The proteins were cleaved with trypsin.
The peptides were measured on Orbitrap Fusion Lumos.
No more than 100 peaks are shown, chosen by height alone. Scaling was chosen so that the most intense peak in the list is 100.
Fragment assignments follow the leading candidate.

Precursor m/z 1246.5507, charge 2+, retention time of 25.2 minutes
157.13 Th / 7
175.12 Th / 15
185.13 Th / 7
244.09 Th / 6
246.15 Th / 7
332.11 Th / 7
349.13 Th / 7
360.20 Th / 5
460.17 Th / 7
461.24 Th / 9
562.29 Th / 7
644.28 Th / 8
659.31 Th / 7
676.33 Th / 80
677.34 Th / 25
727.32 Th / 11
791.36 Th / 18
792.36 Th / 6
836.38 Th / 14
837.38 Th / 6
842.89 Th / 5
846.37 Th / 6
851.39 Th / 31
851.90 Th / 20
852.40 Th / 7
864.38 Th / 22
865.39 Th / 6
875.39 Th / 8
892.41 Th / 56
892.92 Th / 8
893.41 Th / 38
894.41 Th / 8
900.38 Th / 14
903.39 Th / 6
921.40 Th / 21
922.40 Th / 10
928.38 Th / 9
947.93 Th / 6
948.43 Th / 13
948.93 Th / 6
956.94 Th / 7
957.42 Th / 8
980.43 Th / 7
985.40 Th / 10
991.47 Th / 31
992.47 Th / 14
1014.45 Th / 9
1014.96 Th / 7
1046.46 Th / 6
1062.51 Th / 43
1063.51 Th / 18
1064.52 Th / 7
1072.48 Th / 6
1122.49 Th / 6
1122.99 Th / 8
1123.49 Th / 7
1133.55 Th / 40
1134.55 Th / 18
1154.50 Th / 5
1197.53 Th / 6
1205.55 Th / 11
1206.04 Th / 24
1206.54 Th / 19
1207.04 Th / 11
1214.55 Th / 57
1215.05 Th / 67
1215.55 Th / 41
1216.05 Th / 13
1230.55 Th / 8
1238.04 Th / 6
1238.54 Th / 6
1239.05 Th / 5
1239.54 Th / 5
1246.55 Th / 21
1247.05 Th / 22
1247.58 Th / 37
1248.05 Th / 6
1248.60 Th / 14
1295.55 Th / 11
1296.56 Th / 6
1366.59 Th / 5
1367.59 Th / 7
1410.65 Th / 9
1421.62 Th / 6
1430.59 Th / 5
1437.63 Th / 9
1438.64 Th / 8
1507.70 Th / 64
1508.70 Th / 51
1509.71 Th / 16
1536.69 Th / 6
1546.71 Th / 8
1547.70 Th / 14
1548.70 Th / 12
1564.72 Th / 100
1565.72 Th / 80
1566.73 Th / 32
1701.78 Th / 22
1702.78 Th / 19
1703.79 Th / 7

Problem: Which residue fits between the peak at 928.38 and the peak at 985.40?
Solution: Observed 57.02, residue mass 57.02, matched to glycine (G).

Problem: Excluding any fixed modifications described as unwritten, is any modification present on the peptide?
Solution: Yes; oxidation on M7.

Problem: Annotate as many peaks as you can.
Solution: 175.12 y1; 246.15 y2; 360.20 y3; 461.24 y4; 562.29 y5; 676.33 y6; 791.36 y7; 892.41 y8; 991.47 y9; 1062.51 y10; 1133.55 y11; 1410.65 y13; 1507.70 y14; 1564.72 y15; 1701.78 y16; 851.39 y16²⁺; 1154.50 y21²⁺; 185.13 b2; 644.28 b6; 928.38 b8; 985.40 b9; 1430.59 b13; 659.31 y6-NH3; 1230.55 y12-NH3; 1546.71 y15-H2O; 1547.70 y15-NH3; 842.89 y16-NH3²⁺; 980.43 y18-NH3²⁺; 1122.49 y21-CH4SO²⁺; 727.32 b7-CH4SO; 864.38 b8-CH4SO; 921.40 b9-CH4SO; 1295.55 b12-CH4SO; 1366.59 b13-CH4SO; 1437.63 b14-CH4SO; 1536.69 b15-CH4SO; 900.38 b17-NH3²⁺; 157.13 a2; 1214.55 p-CH4SO²⁺; 1238.04 p-NH3²⁺; 1246.55 p²⁺; 244.09 int. DQ; 332.11 int. TDD; 460.17 int. TDDQ; 677.34 y6 M+1; 792.36 y7 M+1; 851.90 y16²⁺ M+1; 852.40 y16²⁺ M+2; 865.39 b8-CH4SO M+1; 893.41 y8 M+1; 894.41 y8 M+2; 922.40 b9-CH4SO M+1; 992.47 y9 M+1; 1063.51 y10 M+1; 1064.52 y10 M+2; 1122.99 y21-CH4SO²⁺ M+1; 1123.49 y21-CH4SO²⁺ M+2; 1134.55 y11 M+1; 1215.05 p-CH4SO²⁺ M+1; 1215.55 p-CH4SO²⁺ M+2; 1216.05 p-CH4SO²⁺ M+3; 1238.54 p-NH3²⁺ M+1; 1239.05 p-NH3²⁺ M+2; 1239.54 p-NH3²⁺ M+3; 1247.05 p²⁺ M+1; 1296.56 b12-CH4SO M+1; 1367.59 b13-CH4SO M+1; 1438.64 b14-CH4SO M+1; 1508.70 y14 M+1; 1509.71 y14 M+2; 1548.70 y15-NH3 M+1; 1565.72 y15 M+1; 1566.73 y15 M+2; 1702.78 y16 M+1; 1703.79 y16 M+2

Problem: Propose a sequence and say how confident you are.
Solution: AITDDQM(ox)HGPYNAAVTDNTTNAR
Reliability: almost certain

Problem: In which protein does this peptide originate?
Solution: TIGR01777 family protein (Fjoh_0064, A5FNW5), residues 215 to 237.

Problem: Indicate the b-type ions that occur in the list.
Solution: b2, b6, b8, b9 and b13.

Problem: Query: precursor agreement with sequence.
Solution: The calculated m/z comes out at 1246.5590, for an error of -6.6 ppm.

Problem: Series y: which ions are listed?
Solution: y1, y2, y3, y4, y5, y6, y7, y8, y9, y10, y11, y13, y14, y15, y16 and y21.